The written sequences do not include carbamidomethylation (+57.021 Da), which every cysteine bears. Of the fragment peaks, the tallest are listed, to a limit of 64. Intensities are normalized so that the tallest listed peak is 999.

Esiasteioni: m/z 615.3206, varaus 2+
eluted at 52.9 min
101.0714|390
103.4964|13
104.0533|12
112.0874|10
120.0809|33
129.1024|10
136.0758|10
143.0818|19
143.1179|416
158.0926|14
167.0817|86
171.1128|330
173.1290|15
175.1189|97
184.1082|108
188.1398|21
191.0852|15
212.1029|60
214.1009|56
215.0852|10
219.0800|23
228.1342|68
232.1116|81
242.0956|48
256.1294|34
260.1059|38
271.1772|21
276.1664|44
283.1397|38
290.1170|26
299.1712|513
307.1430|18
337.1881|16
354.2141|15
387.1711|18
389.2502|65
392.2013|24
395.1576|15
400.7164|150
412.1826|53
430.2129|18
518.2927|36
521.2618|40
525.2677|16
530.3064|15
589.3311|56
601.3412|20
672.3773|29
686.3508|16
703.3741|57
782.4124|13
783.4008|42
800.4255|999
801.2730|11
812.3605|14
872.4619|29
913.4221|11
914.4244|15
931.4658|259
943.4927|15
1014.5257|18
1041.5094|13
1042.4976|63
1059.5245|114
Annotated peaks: 175.12: y1 +R | 276.17: y2 +T | 389.25: y3 +I | 518.29: y4 +E | 589.33: y5 +A | 703.37: y6 +N | 800.43: y7 +P | 400.72: y7²⁺ | 931.47: y8 +M | 1059.52: y9 +Q | 171.11: b2 +AV | 299.17: b3 +Q | 430.21: b4 +M | 158.09: y1-NH3 | 686.35: y6-NH3 | 782.41: y7-H2O | 783.40: y7-NH3 | 392.20: y7-NH3²⁺ | 1041.51: y9-H2O | 1042.50: y9-NH3 | 521.26: y9-H2O²⁺ | 143.12: a2 | 271.18: a3 | 184.11: PN-CO internal | 212.10: PN internal | 228.13: VQ internal | 232.11: QM-CO internal | 260.11: QM internal | 283.14: PNA internal | 412.18: PNAE internal | 525.27: PNAEI internal | 101.07: imm. Q | 104.05: imm. M | 112.09: imm. R-NH3
Rank 1: AVQMPNAEITR
Chance of being right: 99%
Calculated mass: 1228.6234 Da
Neutral mass: 1228.627 Da
Specificity: one end was not made by the enzyme

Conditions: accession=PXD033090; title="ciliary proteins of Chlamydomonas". Sample source (organism): Chlamydomonas reinhardtii. Digestion protease: trypsin. Acquired on Q Exactive HF with HCD.